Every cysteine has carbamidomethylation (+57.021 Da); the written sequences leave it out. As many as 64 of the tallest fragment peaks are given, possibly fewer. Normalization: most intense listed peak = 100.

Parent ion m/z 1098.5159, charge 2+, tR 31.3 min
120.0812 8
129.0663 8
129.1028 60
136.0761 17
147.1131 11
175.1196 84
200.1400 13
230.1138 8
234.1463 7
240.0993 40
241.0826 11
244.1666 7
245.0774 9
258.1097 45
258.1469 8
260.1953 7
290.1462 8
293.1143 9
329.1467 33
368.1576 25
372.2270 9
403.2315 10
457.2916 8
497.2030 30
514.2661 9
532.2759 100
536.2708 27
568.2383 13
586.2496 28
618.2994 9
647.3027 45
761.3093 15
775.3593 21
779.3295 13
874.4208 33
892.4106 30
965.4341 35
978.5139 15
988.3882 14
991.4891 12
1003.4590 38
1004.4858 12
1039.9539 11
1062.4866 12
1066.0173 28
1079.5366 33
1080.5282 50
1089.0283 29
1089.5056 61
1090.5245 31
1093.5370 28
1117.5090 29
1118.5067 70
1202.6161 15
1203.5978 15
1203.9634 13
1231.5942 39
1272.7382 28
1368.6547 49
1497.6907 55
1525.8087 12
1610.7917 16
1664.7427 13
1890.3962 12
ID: EQQEAIEHIDEVQN(deam)EIDR
Assignment confidence: near certain, 99%
Alternatives: none
Mods: deamidation on N14
Intensity explained: 58%
What each peak is:
175.1196 → y1+
230.1138 → a2+
240.0993 → b2-H2O+
241.0826 → b2-NH3+
245.0774 → internal-DE
258.1097 → b2+
290.1462 → y2+
329.1467 → internal-QEA
368.1576 → b3-H2O+
403.2315 → y3+
497.2030 → b4-H2O+
514.2661 → y4-H2O+
532.2759 → y4+
568.2383 → b5-H2O+
586.2496 → b5+
647.3027 → y5+
775.3593 → y6+
874.4208 → y7+
965.4341 → b8+
1003.4590 → y8+
1089.5056 → prec-H2O++
1118.5067 → y9+
1231.5942 → y10+
1368.6547 → y11+
1497.6907 → y12+
1610.7917 → y13+
1664.7427 → b14+

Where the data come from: Material from Homo sapiens was analysed. Recorded for this sample: strain: HEK293T; material: nuclear extract; genotype: overexpression of HA-tagged ALKBH5; treatment: anti-HA affinity purification (bait HA-ALKBH5); medium: DMEM with 10% fetal bovine serum; extract: anti-HA immunoprecipitate, in-gel. Peptides were produced with trypsin as the protease. Spectra from Q Exactive, fragmentation method HCD.